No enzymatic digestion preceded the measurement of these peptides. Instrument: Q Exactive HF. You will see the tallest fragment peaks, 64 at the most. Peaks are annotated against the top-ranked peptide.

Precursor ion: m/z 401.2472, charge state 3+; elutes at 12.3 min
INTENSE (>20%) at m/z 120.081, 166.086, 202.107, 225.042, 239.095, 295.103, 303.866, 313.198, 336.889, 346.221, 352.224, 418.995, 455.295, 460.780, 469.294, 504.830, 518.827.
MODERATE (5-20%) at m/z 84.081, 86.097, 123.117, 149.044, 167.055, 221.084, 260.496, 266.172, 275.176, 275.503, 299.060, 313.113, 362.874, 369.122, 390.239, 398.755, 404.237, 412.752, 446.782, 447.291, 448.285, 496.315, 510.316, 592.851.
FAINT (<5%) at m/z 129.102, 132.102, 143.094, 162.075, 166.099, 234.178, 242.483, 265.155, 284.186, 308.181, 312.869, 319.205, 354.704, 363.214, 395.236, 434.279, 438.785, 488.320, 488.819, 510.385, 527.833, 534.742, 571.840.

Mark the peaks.
166.086 y1 +F, 265.155 y2 +V, 363.214 b5(2+), 412.752 b6(2+) +V, 469.294 b7(2+) +L, 518.827 b8(2+) +V, 354.704 b5-NH3(2+), 404.237 b6-NH3(2+), 460.780 b7-NH3(2+), 510.316 b8-NH3(2+), 86.097 imm. L/I, 120.081 imm. F

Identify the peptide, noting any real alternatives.
RRQRQVLVF 0.95

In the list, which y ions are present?
y1 and y2.

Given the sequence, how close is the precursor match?
The calculated m/z is 401.2474, so the error is -0.5 ppm.

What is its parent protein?
Protocadherin beta-16 (PCDHB16, Q9NRJ7), residues 9 to 17.

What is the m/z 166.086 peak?
Peak m/z 166.086 -> y1: the last residue (F), charge 1+.